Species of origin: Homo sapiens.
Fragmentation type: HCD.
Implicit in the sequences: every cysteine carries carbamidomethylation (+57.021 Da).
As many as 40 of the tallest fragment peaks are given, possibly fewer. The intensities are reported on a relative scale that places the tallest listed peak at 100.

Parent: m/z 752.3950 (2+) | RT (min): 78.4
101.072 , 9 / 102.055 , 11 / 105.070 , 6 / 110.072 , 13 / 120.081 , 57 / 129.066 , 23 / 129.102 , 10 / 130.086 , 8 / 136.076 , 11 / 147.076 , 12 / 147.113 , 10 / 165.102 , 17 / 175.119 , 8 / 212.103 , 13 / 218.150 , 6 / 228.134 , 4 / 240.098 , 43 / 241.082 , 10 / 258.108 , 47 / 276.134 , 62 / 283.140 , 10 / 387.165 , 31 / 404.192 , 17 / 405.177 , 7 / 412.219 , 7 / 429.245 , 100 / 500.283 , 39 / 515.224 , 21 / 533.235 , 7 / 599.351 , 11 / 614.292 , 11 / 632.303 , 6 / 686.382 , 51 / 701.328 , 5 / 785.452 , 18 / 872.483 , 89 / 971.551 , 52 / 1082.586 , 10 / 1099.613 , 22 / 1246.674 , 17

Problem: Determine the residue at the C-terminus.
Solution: That is lysine (K).

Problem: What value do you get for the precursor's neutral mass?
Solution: 1502.775 Da, the result of (m/z minus 1.00728) times 2.

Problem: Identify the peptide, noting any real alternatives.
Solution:
1. EQFQVSVSVAPNAK (99%)

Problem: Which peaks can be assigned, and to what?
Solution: {"147.113": "y1", "218.150": "y2", "429.245": "y4", "500.283": "y5", "599.351": "y6", "686.382": "y7", "785.452": "y8", "872.483": "y9", "971.551": "y10", "1099.613": "y11", "1246.674": "y12", "258.108": "b2", "405.177": "b3", "533.235": "b4", "632.303": "b5", "129.102": "y1-H2O", "130.086": "y1-NH3", "412.219": "y4-NH3", "1082.586": "y11-NH3", "240.098": "b2-H2O", "241.082": "b2-NH3", "387.165": "b3-H2O", "515.224": "b4-H2O", "614.292": "b5-H2O", "701.328": "b6-H2O", "102.055": "a1", "212.103": "PN internal", "228.134": "QV internal", "276.134": "QF internal", "283.140": "APN internal", "404.192": "QFQ internal", "101.072": "Imm-Q", "120.081": "Imm-F"}

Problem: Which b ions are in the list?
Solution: b2, b3, b4 and b5.

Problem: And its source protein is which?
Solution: Inter-alpha-trypsin inhibitor heavy chain H4 (ITIH4, Q14624), residues 126 to 139.

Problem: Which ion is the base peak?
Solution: m/z 429.245: y4, the last 4 residues (PNAK), charge 1+.